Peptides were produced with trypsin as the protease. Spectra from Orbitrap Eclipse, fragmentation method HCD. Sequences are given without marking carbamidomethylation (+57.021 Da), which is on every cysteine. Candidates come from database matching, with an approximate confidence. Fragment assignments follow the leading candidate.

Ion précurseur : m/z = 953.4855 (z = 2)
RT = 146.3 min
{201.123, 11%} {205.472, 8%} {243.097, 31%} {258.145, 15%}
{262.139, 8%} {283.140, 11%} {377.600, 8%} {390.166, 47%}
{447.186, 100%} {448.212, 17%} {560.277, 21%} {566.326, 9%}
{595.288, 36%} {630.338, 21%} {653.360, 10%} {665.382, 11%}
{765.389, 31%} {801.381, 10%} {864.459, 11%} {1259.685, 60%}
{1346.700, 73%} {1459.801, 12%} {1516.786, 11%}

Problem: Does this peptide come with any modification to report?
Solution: Yes, the peptide is modified: acetylation on the N-terminus.

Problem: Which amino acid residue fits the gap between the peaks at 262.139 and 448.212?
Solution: The residue matching the gap of 186.073 is tryptophan (W), residue mass 186.079.

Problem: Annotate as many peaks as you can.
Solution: 201.123 is int. IS, 243.097 is b2+, 258.145 is int. GIS, 262.139 is y2+, 283.140 is int. PGQ, 390.166 is b3+, 447.186 is b4+, 448.212 is y3+, 560.277 is b5+, 566.326 is int. PGQLVA, 595.288 is y4+, 630.338 is y11++, 765.389 is y6+, 801.381 is b8+, 864.459 is y7+, 1259.685 is y11+, 1346.700 is y12+, 1459.801 is y13+, 1516.786 is y14+

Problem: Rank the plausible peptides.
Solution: (+42.01)-AEFGISPGQLVAVFWDK, 99%

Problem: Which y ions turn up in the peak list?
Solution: y2, y3, y4, y6, y7, y11, y12, y13 and y14.

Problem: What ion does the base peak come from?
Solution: Peak at m/z 447.186, assigned b4+: the first 4 residues (AEFG), charge 1+.

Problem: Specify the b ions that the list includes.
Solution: b2, b3, b4, b5 and b8.

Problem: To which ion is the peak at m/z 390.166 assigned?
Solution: At m/z 390.166 the ion is b3+, which denotes the first 3 residues (AEF), charge 1+.